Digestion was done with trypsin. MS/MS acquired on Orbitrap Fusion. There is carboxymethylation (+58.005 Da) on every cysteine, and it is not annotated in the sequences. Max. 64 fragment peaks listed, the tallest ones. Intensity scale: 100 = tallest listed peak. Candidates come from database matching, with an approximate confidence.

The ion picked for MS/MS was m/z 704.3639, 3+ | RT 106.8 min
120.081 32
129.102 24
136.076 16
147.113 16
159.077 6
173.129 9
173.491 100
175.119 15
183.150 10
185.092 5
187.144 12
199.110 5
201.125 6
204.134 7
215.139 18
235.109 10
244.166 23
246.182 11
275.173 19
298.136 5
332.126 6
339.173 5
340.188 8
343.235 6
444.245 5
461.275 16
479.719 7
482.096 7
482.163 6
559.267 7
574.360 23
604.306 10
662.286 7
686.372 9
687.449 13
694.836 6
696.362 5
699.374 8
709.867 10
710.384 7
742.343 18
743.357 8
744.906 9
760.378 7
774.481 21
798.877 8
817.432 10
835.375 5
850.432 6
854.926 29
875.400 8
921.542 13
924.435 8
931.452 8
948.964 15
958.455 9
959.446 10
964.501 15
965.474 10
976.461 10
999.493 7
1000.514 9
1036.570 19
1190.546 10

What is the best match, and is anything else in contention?
FKGNNQADTVDFSIISVAGK, secure, 99%

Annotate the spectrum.
F immonium (120.081), y1-H2O (129.102), y6 (574.360), y8 (774.481), y3 (275.173), y10 (1036.570), y5 (461.275), y1 (147.113), y9 (921.542), y7 (687.449), b9 (976.461), b11 (1190.546), b9-H2O (958.455), b8 (875.400), b7-NH3 (743.357), y2 (204.134), b7 (760.378), b9-H2O(2+) (479.719), y5-NH3 (444.245)

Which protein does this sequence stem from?
Mediator of RNA polymerase II transcription subunit 1 (MED1, Q15648), residues 920 to 939.

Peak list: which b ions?
b7, b8, b9 and b11.

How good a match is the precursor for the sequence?
Expected m/z 704.3638; deviation +0.2 ppm.